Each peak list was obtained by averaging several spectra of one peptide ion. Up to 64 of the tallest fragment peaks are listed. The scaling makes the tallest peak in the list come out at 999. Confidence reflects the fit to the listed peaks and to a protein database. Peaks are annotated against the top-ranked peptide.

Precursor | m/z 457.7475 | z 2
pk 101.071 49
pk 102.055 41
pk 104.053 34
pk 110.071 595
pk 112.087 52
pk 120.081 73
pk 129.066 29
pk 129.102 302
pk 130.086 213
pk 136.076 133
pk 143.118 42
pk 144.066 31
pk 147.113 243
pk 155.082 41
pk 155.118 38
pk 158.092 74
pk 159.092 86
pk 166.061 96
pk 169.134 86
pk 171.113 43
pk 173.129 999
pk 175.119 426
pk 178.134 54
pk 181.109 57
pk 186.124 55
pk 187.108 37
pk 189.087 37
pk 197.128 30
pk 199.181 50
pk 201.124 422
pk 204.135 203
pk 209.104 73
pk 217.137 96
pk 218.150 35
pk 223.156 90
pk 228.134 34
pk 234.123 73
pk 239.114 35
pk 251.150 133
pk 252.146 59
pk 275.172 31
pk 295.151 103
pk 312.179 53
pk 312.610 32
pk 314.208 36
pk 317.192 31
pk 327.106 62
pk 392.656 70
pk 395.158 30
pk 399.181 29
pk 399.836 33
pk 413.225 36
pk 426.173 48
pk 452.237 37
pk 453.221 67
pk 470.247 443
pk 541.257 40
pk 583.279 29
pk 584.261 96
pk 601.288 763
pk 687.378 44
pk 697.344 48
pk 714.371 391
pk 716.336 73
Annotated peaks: 104.053 = imm. M | 110.071 = imm. H | 112.087 = imm. R-NH3 | 158.092 = y1-NH3 | 173.129 = a2 | 175.119 = y1 | 201.124 = b2 | 239.114 = internal TH | 295.151 = y2-NH3 | 312.179 = y2 | 314.208 = b3 | 413.225 = y3 | 452.237 = y4-H2O | 453.221 = y4-NH3 | 470.247 = y4 | 583.279 = y5-H2O | 584.261 = y5-NH3 | 601.288 = y5 | 697.344 = y6-NH3 | 714.371 = y6
Suggested sequence: SLIMGTHR (secure)
Formula: C38H67N13O11S
Share of listed intensity explained: 60%
From protein: Phenylalanine--tRNA ligase beta subunit (pheT, P07395)
Protein's organism: Escherichia coli
Order not shown by the fragments: S1-L2

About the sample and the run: Source organism: Escherichia coli. Fragmentation method: HCD.